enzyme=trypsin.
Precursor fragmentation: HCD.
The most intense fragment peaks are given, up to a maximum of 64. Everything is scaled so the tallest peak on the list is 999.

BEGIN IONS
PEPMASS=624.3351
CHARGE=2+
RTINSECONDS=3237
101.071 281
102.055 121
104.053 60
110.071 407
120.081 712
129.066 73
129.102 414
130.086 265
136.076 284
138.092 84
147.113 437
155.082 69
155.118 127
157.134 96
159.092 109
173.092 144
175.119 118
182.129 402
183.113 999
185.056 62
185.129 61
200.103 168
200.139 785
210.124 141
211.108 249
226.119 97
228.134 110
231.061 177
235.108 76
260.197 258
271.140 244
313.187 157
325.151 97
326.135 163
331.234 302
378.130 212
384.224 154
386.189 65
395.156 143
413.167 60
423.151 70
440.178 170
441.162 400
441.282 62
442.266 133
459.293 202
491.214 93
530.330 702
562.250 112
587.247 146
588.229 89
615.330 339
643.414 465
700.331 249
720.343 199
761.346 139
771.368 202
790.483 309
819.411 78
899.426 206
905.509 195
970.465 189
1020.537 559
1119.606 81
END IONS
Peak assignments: y1 at 147.113 | y2 at 260.197 | y3 at 331.234 | y4 at 459.293 | y5 at 530.330 | y6 at 643.414 | y7 at 790.483 | y8 at 905.509 | y9 at 1020.537 | y10 at 1119.606 | b2 at 228.134 | y1-H2O at 129.102 | y1-NH3 at 130.086 | y4-H2O at 441.282 | y4-NH3 at 442.266 | b2-H2O at 210.124 | b2-NH3 at 211.108 | b3-H2O at 325.151 | b3-NH3 at 326.135 | b4-H2O at 440.178 | b4-NH3 at 441.162 | b5-H2O at 587.247 | b5-NH3 at 588.229 | b6-H2O at 700.331 | b7-H2O at 771.368 | b8-H2O at 899.426 | b9-H2O at 970.465 | a1 at 101.071 | a2 at 200.139 | precursor-H2O(2+) at 615.330 | int LA-CO at 157.134 | int LA at 185.129 | int AQ at 200.103 | int DD at 231.061 | int AQA at 271.140 | int LAQ at 313.187 | int DDF at 378.130 | int LAQA at 384.224 | int DDFL at 491.214 | F immonium at 120.081
Top candidate: QVDDFLAQALK - very high
Mods: none
Calculated mass: 1246.6558 Da
Precursor mass error: -0.1 ppm
Order not fixed by the main ion series: none